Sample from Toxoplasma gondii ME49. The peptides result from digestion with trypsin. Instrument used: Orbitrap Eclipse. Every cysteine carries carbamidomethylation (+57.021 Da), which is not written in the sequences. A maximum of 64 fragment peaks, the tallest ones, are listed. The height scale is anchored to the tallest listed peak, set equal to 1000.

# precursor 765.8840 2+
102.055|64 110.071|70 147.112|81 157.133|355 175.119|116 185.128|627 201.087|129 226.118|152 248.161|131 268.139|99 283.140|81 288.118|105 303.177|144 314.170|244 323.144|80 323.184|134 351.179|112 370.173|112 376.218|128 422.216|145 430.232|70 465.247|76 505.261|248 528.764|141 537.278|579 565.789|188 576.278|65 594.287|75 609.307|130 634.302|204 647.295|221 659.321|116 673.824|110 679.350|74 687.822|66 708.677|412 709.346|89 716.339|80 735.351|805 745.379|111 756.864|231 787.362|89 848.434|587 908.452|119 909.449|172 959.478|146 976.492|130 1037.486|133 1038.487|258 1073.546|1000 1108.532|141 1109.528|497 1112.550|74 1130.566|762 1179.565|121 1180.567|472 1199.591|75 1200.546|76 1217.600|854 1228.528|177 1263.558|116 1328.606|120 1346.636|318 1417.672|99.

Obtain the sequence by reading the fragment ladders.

Neutral precursor mass: 1529.753 Da, from m/z 765.8840 at charge 2+.

y ladder as read from the C-terminus, with water plus a proton (19.018) as the base:
y1 147.112: +128.094 = K
y2 248.161: +101.049 = T
y3 376.218: +128.057 = Q
y4 505.261: +129.043 = E
y5 634.302: +129.041 = E
y6 735.351: +101.049 = T
y7 848.434: +113.083 = L/I
y8 976.492: +128.058 = Q
y9 1073.546: +97.054 = P
y10 1130.566: +57.020 = G
y11 1217.600: +87.034 = S
y12 1346.636: +129.036 = E
y13 1417.672: +71.036 = A
From the last y ion to the intact peptide (MH+): 113.09 = L/I

b ladder, read from the N-terminal end, beginning with a proton (1.007):
b2 185.128: +184.121 = a gap, perhaps A + L/I
b3 314.170: +129.042 = E

The matched peptide is LAESGPQLTEEQTK, calculated mass 1529.757 Da. Caveat: nothing in these steps tells L from I.

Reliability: confident
Explained peaks: 1073.546 is y9, 1217.600 is y11, 735.351 is y6, 1130.566 is y10, 185.128 is b2, 848.434 is y7, 537.278 is y9++, 157.133 is a2, 1346.636 is y12, 505.261 is y4, 314.170 is b3, 634.302 is y5, 565.789 is y10++, 226.118 is int. PQ, 528.764 is y9-NH3++, 248.161 is y2, 609.307 is y11++, 976.492 is y8, 201.087 is int. AE, 376.218 is y3, 370.173 is int. SGPQ, 673.824 is y12++, 288.118 is int. AES, 1417.672 is y13, 709.346 is y13++, 283.140 is int. GPQ, 147.112 is y1, 1199.591 is y11-H2O, 1112.550 is y10-H2O, 102.055 is imm E